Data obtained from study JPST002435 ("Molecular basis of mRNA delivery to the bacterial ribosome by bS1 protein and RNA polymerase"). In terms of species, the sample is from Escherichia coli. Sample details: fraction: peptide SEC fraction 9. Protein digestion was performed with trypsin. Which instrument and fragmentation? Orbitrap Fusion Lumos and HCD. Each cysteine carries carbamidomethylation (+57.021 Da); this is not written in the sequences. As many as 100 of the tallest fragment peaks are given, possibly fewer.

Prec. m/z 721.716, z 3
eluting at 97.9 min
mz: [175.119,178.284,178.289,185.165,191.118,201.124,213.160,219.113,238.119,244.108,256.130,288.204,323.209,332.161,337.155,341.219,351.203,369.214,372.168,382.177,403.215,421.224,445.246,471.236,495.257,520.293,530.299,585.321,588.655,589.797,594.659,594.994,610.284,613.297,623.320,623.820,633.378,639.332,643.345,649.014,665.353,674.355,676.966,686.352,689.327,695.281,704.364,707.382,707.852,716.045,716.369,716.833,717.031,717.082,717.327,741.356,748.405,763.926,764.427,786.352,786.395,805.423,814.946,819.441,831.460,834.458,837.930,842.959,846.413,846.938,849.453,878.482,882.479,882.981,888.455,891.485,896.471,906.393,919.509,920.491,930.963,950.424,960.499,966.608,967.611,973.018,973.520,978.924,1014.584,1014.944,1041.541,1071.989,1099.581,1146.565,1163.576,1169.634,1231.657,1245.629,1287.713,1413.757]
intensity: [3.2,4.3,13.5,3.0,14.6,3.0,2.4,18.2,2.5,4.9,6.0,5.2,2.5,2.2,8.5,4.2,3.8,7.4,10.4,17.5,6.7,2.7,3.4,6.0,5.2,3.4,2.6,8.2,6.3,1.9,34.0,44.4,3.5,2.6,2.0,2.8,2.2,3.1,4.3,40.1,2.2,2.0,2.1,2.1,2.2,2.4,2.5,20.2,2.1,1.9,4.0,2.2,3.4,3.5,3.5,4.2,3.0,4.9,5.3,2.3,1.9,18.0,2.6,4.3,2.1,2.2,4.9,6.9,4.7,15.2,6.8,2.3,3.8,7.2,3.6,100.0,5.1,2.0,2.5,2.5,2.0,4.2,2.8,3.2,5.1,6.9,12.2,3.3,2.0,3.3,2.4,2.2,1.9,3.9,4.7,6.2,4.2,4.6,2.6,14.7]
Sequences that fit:
1. AFYPGTLPFPLLHVDTGW(kyn)K 0.80
Fragment assignments:
- a2, 191.12
- b2, 219.11
- internal PGT-H2O, 238.12
- internal PGT, 256.13
- internal PGTL, 369.21
- b3, 382.18
- y4, 495.26
- y10++, 585.32
- y16+++, 594.66
- y16+++ isotope, 594.99
- y5, 610.28
- y17+++, 649.01
- y12++, 707.38
- p-NH3+++, 716.05
- y13++, 763.93
- y13++ isotope, 764.43
- y15++, 842.96
- y7, 846.41
- y16-H2O++, 882.48
- y16-H2O++ isotope, 882.98
- y16++, 891.49
- y17++, 973.02
- y17++ isotope, 973.52
- y10, 1169.63
- y12, 1413.76